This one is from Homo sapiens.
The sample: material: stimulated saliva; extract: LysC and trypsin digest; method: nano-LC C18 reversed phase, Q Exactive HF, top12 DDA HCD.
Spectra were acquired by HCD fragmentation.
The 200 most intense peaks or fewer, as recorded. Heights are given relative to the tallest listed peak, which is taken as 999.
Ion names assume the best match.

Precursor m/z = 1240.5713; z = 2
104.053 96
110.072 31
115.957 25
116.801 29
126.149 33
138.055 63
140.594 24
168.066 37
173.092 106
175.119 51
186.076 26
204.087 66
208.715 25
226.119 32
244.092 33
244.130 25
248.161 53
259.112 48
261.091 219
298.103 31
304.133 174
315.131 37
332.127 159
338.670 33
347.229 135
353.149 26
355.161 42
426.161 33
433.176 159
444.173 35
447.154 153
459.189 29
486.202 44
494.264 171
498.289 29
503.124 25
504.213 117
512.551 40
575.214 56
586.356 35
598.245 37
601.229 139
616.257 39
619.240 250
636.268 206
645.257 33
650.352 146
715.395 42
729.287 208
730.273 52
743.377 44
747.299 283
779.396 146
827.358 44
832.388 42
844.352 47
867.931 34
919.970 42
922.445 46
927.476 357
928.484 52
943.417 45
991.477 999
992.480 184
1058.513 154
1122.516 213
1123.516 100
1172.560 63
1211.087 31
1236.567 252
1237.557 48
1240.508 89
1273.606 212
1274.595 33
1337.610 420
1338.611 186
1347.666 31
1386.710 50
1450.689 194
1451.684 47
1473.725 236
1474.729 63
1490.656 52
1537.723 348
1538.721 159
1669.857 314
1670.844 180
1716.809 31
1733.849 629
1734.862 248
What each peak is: 248.161 is y2 | 347.229 is y3 | 494.264 is y4 | 650.352 is y6 | 779.396 is y7 | 991.477 is y9 | 1122.516 is y10 | 1236.567 is y11 | 1337.610 is y12 | 1450.689 is y13 | 1537.723 is y14 | 1733.849 is y16 | 173.092 is b2 | 304.133 is b3 | 433.176 is b4 | 504.213 is b5 | 619.240 is b6 | 747.299 is b7 | 844.352 is b8 | 943.417 is b9 | 586.356 is y6-64 | 715.395 is y7-64 | 927.476 is y9-64 | 1058.513 is y10-64 | 1172.560 is y11-64 | 1273.606 is y12-64 | 1473.725 is y14-64 | 1669.857 is y16-64 | 1716.809 is y16-17 | 922.445 is y17-18^2+ | 486.202 is b5-18 | 601.229 is b6-18 | 729.287 is b7-18 | 730.273 is b7-17 | 226.119 is internal-QP | 244.092 is internal-DQ | 261.091 is internal-ME | 315.131 is internal-ADQ | 332.127 is internal-AME | 444.173 is internal-EADQ | 447.154 is internal-MEAD | 498.289 is internal-PVSLT | 645.257 is internal-PDEGVM[Oxidation] | 104.053 is immonium M | 928.484 is y9-64 isotope | 992.480 is y9 isotope | 1123.516 is y10 isotope | 1338.611 is y12 isotope | 1451.684 is y13 isotope | 1474.729 is y14-64 isotope | 1538.721 is y14 isotope | 1734.862 is y16 isotope
Possible peptides:
  TAMEADQPVSLTNMPDEGVM[Oxidation]VTK (confident, 99%)
Elemental formula: C102H170N26O39S3 | Monoisotopic mass: 2479.1281 Da | Precursor error: -0.0 ppm | Share of listed intensity explained: 83% | Protein: Interleukin-1 receptor antagonist protein (IL1RN, P18510) | Location: 148-170 | Species: Homo sapiens